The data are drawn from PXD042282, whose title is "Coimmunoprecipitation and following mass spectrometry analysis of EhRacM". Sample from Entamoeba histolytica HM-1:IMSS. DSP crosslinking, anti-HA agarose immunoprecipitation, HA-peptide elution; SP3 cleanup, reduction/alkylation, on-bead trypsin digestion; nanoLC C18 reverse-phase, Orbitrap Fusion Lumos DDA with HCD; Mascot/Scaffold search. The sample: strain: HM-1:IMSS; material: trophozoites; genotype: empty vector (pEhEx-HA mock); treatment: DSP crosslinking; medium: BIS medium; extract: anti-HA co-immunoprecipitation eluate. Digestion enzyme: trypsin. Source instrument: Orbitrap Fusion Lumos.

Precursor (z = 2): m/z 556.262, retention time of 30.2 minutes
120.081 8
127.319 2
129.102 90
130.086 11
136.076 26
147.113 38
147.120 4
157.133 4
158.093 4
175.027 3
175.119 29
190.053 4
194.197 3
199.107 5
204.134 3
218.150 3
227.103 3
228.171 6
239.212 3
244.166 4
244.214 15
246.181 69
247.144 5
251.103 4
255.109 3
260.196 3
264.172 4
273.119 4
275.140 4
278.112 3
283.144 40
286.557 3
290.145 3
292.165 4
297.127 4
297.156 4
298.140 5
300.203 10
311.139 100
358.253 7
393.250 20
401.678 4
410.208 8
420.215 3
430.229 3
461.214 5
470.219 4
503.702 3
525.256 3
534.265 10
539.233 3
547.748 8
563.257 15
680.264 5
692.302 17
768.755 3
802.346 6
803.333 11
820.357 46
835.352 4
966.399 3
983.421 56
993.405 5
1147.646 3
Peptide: KYQESWDR [99%]
Modified residues: none; Cleavages seen: 6 of 7; Protein match: BRO1 domain-containing protein (EHI_167710, C4M7Z2); Taxon: Entamoeba histolytica; Residues whose order the peaks leave open: S5-W6
Annotation:
  136.076 Imm-Y
  158.093 y1-17
  175.119 y1
  264.172 a2
  273.119 y2-17
  275.140 b4^2
  290.145 y2
  292.165 b2
  401.678 y6-18^2
  547.748 precursor-17^2
  563.257 y4
  692.302 y5
  802.346 y6-18
  803.333 y6-17
  820.357 y6
  966.399 y7-17
  983.421 y7